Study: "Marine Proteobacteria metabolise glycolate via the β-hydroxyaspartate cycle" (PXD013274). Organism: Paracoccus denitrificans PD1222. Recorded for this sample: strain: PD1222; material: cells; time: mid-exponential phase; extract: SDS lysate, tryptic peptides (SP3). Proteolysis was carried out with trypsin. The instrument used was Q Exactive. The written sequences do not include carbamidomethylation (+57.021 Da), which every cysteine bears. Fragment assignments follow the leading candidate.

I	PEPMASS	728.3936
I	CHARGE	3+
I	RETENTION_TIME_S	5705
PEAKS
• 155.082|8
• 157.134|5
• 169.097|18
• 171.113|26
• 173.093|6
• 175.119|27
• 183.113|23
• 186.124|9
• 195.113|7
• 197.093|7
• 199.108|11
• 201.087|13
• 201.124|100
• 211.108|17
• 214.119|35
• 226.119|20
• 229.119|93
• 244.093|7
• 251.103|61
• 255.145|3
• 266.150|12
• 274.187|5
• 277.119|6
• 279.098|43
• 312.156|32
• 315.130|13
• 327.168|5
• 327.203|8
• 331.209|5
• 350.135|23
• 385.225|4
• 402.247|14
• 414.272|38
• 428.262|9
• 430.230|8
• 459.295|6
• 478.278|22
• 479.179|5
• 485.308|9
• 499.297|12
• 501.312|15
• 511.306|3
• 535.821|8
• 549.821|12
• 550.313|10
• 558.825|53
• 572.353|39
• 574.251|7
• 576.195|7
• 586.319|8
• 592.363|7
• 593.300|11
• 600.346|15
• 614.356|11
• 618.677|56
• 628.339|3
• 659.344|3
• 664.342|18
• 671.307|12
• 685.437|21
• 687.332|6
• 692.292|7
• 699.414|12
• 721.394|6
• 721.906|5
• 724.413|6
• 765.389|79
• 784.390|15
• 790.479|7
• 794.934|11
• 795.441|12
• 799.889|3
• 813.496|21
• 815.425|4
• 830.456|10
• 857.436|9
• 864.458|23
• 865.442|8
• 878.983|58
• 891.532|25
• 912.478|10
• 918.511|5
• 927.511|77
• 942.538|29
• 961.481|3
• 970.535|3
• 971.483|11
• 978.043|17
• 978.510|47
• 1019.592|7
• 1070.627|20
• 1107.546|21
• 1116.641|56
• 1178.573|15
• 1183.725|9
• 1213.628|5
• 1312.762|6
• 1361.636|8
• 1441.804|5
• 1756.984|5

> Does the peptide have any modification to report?
None to report.

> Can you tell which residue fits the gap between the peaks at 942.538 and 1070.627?
It works out to 128.089, which fits lysine (K) (residue mass 128.095).

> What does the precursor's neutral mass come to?
2182.159 Da, where the mass equals 3 times (m/z − 1.00728).

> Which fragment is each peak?
- 175.119: y1
- 274.187: y2
- 402.247: y3
- 501.312: y4
- 572.353: y5
- 685.437: y6
- 813.496: y7
- 942.538: y8
- 1070.627: y9
- 535.821: y9++
- 1183.725: y10
- 592.363: y10++
- 1312.762: y11
- 1441.804: y12
- 794.934: y13++
- 830.456: y14++
- 878.983: y15++
- 927.511: y16++
- 618.677: y16+++
- 978.043: y17++
- 229.119: b2
- 918.511: y16-H2O++
- 211.108: b2-H2O
- 312.156: b3-H2O
- 201.124: a2
- 266.150: PPA internal
- 327.203: VQV internal
- 574.251: PAFEE internal
- 671.307: PPAFEE internal
- 687.332: PAFEEI internal
- 795.441: y13++ iso1

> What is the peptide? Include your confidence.
- EVTPPAFEEIKEQLAVQVR 0.99